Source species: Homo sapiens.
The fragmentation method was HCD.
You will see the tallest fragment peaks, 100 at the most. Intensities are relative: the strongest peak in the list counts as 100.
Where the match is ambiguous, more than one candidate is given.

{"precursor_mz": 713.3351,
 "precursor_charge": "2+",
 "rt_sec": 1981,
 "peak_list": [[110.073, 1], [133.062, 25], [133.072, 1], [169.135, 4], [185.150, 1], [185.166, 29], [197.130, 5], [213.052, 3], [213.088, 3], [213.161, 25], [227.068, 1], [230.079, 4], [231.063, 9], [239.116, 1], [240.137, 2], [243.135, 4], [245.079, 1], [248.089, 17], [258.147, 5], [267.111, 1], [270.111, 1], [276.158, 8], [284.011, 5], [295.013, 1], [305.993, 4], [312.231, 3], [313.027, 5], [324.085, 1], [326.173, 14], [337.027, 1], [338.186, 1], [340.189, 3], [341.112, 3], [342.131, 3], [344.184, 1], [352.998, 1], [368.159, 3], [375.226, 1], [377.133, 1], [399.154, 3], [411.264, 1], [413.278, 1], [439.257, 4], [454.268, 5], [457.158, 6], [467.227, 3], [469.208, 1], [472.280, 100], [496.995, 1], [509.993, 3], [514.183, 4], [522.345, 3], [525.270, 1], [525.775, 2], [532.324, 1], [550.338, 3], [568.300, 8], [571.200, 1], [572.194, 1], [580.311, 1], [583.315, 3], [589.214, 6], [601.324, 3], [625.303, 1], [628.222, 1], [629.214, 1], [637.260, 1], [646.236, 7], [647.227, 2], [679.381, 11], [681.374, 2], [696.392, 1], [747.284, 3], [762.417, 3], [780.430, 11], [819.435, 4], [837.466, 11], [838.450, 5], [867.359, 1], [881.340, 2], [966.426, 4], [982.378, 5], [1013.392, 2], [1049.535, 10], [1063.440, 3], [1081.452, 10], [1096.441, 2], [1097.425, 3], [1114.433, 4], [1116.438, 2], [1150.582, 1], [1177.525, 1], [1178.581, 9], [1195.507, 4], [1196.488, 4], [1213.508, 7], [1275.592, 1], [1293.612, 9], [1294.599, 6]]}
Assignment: VLVTHETGPDEDN (confidence 0.99)
Modified residues: none | Calculated monoisotopic mass: 1424.6420 Da | Intensity explained: 48% | Bonds covered: 10 of 12 | Taxon: Homo sapiens | Order not fixed by the main ion series: V1-L2, P9-D10
Matched peaks: 133.062 is y1 +N, 248.089 is y2 +D, 377.133 is y3 +E, 589.214 is y5 +PD, 646.236 is y6 +G, 747.284 is y7 +T, 1013.392 is y9 +HE, 1114.433 is y10 +T, 1213.508 is y11 +V, 213.161 is b2 +VL, 312.231 is b3 +V, 413.278 is b4 +T, 550.338 is b5 +H, 679.381 is b6 +E, 780.430 is b7 +T, 1049.535 is b10 +GPD, 525.270 is b10++, 1178.581 is b11 +E, 1293.612 is b12 +D, 230.079 is y2-H2O, 231.063 is y2-NH3, 571.200 is y5-H2O, 628.222 is y6-H2O, 629.214 is y6-NH3, 1196.488 is y11-NH3, 532.324 is b5-H2O, 762.417 is b7-H2O, 819.435 is b8-H2O, 1275.592 is b12-H2O, 185.166 is a2, 522.345 is a5, 1150.582 is a11, 213.088 is internal-PD, 227.068 is internal-DE-H2O, 239.116 is internal-TH, 245.079 is internal-DE, 267.111 is internal-HE, 270.111 is internal-GPD, 338.186 is internal-VTH, 342.131 is internal-PDE, 368.159 is internal-THE, 399.154 is internal-GPDE, 457.158 is internal-PDED, 467.227 is internal-VTHE, 469.208 is internal-THET, 110.073 is imm. H